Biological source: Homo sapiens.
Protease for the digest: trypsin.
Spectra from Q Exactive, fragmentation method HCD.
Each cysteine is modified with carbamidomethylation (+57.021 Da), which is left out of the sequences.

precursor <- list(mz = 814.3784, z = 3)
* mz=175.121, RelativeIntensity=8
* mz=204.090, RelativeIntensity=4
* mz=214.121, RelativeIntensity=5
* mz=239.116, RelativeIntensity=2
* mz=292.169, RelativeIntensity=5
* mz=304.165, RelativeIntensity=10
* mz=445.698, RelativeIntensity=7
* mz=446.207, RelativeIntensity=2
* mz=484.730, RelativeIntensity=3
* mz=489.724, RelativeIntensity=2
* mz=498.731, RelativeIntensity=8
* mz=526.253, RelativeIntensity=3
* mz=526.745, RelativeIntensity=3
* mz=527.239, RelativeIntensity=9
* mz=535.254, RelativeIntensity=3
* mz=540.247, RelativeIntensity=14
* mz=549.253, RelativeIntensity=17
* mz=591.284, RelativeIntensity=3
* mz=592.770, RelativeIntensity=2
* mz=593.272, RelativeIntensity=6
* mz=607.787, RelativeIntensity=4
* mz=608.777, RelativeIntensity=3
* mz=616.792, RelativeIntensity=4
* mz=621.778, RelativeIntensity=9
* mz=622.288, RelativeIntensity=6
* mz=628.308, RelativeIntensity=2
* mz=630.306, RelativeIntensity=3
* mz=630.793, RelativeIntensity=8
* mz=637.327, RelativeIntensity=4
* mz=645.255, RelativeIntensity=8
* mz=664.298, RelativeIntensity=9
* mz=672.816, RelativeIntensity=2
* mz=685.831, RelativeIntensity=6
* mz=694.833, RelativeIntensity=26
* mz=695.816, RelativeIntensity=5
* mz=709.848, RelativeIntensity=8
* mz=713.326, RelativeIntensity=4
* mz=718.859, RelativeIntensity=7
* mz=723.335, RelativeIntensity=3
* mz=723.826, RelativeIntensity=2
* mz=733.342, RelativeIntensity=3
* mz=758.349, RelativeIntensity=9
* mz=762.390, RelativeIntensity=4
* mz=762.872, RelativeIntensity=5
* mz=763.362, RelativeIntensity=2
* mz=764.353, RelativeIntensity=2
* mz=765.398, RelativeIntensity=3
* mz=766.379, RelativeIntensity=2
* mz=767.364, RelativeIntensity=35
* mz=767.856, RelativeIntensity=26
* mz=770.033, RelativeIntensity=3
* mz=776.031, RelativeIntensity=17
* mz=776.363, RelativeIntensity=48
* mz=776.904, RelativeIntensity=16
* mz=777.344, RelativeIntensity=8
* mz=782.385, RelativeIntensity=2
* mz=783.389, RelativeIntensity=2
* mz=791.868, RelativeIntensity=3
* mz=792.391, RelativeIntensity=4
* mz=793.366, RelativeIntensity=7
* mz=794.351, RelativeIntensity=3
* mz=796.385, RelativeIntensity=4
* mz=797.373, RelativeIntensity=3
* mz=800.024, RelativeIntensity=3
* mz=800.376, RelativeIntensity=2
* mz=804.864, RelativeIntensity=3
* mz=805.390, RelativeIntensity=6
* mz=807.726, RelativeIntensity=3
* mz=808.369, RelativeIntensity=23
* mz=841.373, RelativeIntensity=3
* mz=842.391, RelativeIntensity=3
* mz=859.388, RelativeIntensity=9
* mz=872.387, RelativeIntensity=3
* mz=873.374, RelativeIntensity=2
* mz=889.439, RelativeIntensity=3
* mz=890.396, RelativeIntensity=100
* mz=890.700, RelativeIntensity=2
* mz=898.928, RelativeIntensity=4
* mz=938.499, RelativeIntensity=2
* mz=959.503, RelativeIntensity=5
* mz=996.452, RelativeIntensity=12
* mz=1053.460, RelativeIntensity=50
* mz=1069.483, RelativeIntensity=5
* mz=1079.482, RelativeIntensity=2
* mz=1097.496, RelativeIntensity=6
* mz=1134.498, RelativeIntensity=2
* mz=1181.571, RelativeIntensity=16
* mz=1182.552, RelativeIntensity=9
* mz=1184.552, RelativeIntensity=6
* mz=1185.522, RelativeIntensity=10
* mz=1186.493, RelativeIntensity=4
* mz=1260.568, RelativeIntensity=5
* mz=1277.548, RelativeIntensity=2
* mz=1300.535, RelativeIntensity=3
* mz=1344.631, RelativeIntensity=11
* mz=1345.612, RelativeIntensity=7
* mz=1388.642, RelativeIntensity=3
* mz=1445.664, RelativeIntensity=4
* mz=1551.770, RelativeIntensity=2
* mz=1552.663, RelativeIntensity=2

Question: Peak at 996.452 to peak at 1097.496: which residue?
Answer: The difference is 101.044, which corresponds to threonine (T), residue mass 101.048.

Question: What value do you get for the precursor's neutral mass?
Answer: Using (m/z − 1.00728) × 3, the mass is 2440.113 Da.

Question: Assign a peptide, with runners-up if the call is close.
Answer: DEREDITHTYKYPEGSSEER (prob. 0.99)

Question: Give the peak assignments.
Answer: y8 = 890.396; y9 = 1053.460; b12²⁺ = 776.363; b12-H2O²⁺ = 767.364; b12-NH3²⁺ = 767.856; b11²⁺ = 694.833; parent-H2O³⁺ = 808.369; b9²⁺ = 549.253; y19³⁺ = 776.031; y10 = 1181.571; b9-H2O²⁺ = 540.247; b8 = 996.452; y11 = 1344.631; y2 = 304.165; b10-H2O²⁺ = 621.778; y9²⁺ = 527.239; y6 = 664.298; b7 = 859.388; b6 = 758.349; b8²⁺ = 498.731; b10²⁺ = 630.793; y1 = 175.121; b5 = 645.255; y8²⁺ = 445.698; b11-H2O²⁺ = 685.831; b9 = 1097.496; b10 = 1260.568; b18²⁺ = 1069.483; int(YK) = 292.169; y12 = 1445.664; y15²⁺ = 898.928; b11 = 1388.642; y10²⁺ = 591.284; b7-H2O = 841.373; y12²⁺ = 723.335; y8-H2O = 872.387; y14²⁺ = 842.391; y13²⁺ = 791.868; b8-H2O²⁺ = 489.724; y11²⁺ = 672.816; y8-NH3 = 873.374; b9-H2O = 1079.482; int(TH) = 239.116